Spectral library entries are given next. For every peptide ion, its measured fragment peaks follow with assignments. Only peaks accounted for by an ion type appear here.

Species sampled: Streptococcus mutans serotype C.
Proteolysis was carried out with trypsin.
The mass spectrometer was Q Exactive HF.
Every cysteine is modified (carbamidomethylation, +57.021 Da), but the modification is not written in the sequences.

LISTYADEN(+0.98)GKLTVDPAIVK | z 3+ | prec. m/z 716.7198
161.09: 2 <internal ST-CO>
169.10: 12 <internal PA>
171.08: 4 <internal ST-H2O>
173.13: 2 <internal IS-CO>
187.07: 2 <internal AD>
189.09: 4 <internal ST>
199.18: 100 <a2>
201.12: 5 <internal IS>
207.11: 3 <internal YA-CO>
213.09: 2 <internal DP>
227.17: 27 <b2>
235.11: 2 <internal YA>
237.12: 5 <internal TY-CO>
245.08: 2 <internal DE>
246.18: 25 <y2>
265.12: 2 <internal TY>
282.18: 14 <internal PAI>
284.12: 4 <internal DPA>
296.19: 3 <b3-H2O>
301.15: 2 <internal N(+0.98)GK>
314.20: 4 <b3>
334.14: 16 <internal STY-H2O>
350.13: 6 <internal YAD>
352.15: 8 <internal STY>
359.26: 7 <y3>
423.19: 5 <internal STYA>
430.30: 1 <y4>
451.18: 2 <internal TYAD>
527.35: 89 <y5>
570.85: 2 <y11^2>
628.36: 2 <y12^2>
642.38: 6 <y6>
692.88: 1 <y13^2>
741.44: 5 <y7>
750.40: 2 <y14^2>
785.92: 7 <y15^2>
842.49: 15 <y8>
867.44: 5 <y16^2>
917.97: 2 <y17^2>
955.59: 13 <y9>
961.48: 13 <y18^2>
1140.70: 10 <y11>
1255.72: 12 <y12>
1384.75: 4 <y13>
1499.76: 4 <y14>
1570.82: 2 <y15>
Reliability: high, 99%